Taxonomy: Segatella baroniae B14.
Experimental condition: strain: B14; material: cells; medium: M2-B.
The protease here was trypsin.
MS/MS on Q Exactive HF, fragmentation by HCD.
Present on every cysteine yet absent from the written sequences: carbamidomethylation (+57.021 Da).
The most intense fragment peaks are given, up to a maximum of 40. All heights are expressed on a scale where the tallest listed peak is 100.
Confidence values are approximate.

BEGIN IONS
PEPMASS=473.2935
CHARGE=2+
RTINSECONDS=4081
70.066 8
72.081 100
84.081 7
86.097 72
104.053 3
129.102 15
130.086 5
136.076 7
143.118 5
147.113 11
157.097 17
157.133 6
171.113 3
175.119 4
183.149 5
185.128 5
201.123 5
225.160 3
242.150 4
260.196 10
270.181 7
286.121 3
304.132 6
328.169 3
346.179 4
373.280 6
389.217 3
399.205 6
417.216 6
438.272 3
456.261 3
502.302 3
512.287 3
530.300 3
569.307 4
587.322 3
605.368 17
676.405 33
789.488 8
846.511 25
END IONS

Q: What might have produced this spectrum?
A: VGLAMTLLK [near certain, 99%]

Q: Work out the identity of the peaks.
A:
72.081: V immonium
84.081: K-17 immonium
86.097: L/I immonium
104.053: M immonium
129.102: a(2)
130.086: y(1)-17
143.118: int. GL-28
147.113: y(1)
157.097: b(2)
157.133: int. LA-28
171.113: int. GL
185.128: int. LA
242.150: int. GLA
260.196: y(2)
270.181: b(3)
286.121: int. AMT-18
304.132: int. AMT
328.169: int. MTL-18
346.179: int. MTL
373.280: y(3)
417.216: int. LAMT
605.368: y(5)
676.405: y(6)
789.488: y(7)
846.511: y(8)